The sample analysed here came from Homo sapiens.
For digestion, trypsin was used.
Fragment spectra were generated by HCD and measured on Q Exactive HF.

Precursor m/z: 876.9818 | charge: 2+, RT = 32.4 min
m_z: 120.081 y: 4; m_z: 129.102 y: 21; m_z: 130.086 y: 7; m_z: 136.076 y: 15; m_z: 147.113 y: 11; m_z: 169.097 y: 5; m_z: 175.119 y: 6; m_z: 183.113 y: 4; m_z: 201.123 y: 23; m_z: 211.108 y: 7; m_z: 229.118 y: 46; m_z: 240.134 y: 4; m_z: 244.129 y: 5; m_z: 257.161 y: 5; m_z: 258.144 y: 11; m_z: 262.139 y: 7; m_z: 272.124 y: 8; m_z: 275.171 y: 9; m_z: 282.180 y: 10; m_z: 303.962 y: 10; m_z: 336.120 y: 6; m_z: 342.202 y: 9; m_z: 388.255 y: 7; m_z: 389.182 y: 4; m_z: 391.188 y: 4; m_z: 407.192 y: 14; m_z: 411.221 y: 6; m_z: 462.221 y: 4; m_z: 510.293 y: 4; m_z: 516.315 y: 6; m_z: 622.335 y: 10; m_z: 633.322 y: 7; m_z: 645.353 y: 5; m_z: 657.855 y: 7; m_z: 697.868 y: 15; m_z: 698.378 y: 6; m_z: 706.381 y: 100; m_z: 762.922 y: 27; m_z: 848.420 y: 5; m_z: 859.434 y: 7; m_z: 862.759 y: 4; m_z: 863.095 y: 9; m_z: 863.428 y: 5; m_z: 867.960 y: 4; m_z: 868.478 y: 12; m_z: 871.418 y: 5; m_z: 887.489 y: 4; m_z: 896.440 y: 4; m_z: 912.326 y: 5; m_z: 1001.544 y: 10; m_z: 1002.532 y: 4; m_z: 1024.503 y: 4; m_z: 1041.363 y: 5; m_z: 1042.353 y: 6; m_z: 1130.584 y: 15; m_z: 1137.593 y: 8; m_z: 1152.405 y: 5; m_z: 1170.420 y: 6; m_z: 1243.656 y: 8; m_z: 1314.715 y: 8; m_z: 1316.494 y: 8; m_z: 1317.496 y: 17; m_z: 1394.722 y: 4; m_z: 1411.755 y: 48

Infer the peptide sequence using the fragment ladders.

The neutral mass of the precursor (m/z 876.9818, 2+) is 1751.949 Da.

y series, reading in from the C-terminus, initial value water plus a proton (19.018):
y1 147.113: +128.095 = K
y2 275.171: +128.058 = Q
y3 388.255: +113.084 = L/I
y4 516.315: +128.060 = Q
y5 645.353: +129.038 = E
y7 887.489: +242.136 = a gap that fits E + L/I, or K + N (order open)
y8 1001.544: +114.055 = N
y9 1130.584: +129.040 = E
y10 1243.656: +113.072 = L/I
y12 1411.755: +168.099 = a gap that fits A + P (order open)
Step from the last y ion to MH+: 341.20 = residues left unassigned

b-ion series, N-terminus onward, starting at 1.007 (a proton):
b2 229.118: +228.111 = a gap that fits D + L/I, or E + V, or M + P (order open)
b3 342.202: +113.084 = L/I
b5 510.293: +168.091 = a gap that fits A + P (order open)

Combined: [228.111]L[168.091]LEN[242.136]EQLQK. These steps give only the mass of each gap. Leu and Ile weigh the same, so both are written L.

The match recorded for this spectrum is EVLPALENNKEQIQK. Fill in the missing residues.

228.111 = EV (calculated 228.111)
168.091 = PA (calculated 168.090)
242.136 = NK (calculated 242.138)
Peptide mass: 1751.942 Da (calculated).

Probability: 99%
Labelled peaks:
147.11,y1
275.17,y2
388.26,y3
516.32,y4
645.35,y5
887.49,y7
1001.54,y8
1130.58,y9
1243.66,y10
622.34,y10^2
1314.72,y11
657.86,y11^2
1411.76,y12
706.38,y12^2
762.92,y13^2
229.12,b2
342.20,b3
510.29,b5
129.10,y1-H2O
130.09,y1-NH3
257.16,y2-H2O
258.14,y2-NH3
1394.72,y12-NH3
697.87,y12-NH3^2
211.11,b2-H2O
201.12,a2
169.10,internal-PA
282.18,internal-LPA
411.22,internal-PALE